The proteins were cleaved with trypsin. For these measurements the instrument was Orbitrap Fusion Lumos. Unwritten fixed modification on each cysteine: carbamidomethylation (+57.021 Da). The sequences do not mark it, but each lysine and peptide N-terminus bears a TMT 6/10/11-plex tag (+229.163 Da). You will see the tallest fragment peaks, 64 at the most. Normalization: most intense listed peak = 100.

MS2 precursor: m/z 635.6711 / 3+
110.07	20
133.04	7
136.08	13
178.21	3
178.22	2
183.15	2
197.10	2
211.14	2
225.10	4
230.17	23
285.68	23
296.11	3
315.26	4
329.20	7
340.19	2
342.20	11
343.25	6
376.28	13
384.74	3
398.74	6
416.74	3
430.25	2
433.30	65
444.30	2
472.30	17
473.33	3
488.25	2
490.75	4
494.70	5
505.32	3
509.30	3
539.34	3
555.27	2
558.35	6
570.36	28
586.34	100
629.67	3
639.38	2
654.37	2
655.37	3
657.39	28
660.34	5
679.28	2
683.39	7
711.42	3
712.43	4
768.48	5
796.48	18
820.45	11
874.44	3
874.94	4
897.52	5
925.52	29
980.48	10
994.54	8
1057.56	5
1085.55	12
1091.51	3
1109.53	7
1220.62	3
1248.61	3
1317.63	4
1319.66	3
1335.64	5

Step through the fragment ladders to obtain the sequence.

The neutral mass is 1903.991 Da for the 3+ precursor at m/z 635.6711.

The y ions, taken from the C-terminus, build up from water plus a proton (19.018):
y1 376.28: +357.26 = K(+229.16)
y2 433.30: +57.02 = G
y3 570.36: +137.06 = H
y4 657.39: +87.03 = S
y5 820.45: +163.06 = Y
y6 980.48: +160.03 = C(+57.02)
y7 1109.53: +129.05 = E
y9 1319.66: +210.13 = a gap (could be L/I + P, in either order)
Subtracting the last y ion from MH+: 585.34 = a gap that this step does not resolve

b ions read from the N-terminal end; the starting point is a proton (1.007):
b1 343.25: +342.24 = L/I with the terminal +229.16
b2 472.30: +129.05 = E
b3 586.34: +114.04 = N
b4 683.39: +97.05 = P
b5 796.48: +113.09 = L/I
b6 925.52: +129.04 = E
b7 1085.55: +160.03 = C(+57.02)
b8 1248.61: +163.06 = Y
b9 1335.64: +87.03 = S
Mass difference, last b ion to MH+ minus H2O: 551.35 = a gap that this step does not resolve

Result: LENPLECYSHGK, 1903.987 Da (calculated). Telling L from I takes more than these masses.

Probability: 99%
Peaks accounted for: {"Imm-H": 110.07, "Imm-C(cam)": 133.04, "Imm-Y": 136.08, "internal PL-CO": 183.15, "internal SH-CO": 197.10, "internal PL": 211.14, "internal SH": 225.10, "cleaved tag": 230.17, "y3^2+": 285.68, "a1": 315.26, "y4^2+": 329.20, "internal PLE": 340.19, "b1": 343.25, "y1": 376.28, "y2": 433.30, "a2": 444.30, "b2": 472.30, "y6^2+": 490.75, "y7^2+": 555.27, "a3": 558.35, "y3": 570.36, "b3": 586.34, "precursor-H2O^3+": 629.67, "y4-H2O": 639.38, "y4": 657.39, "y9^2+": 660.34, "b4": 683.39, "a5": 768.48, "b5": 796.48, "y5": 820.45, "a6": 897.52, "b6": 925.52, "y6": 980.48, "a7": 1057.56, "b7": 1085.55, "y7-H2O": 1091.51, "y7": 1109.53, "a8": 1220.62, "b8": 1248.61, "b9-H2O": 1317.63, "y9": 1319.66, "b9": 1335.64}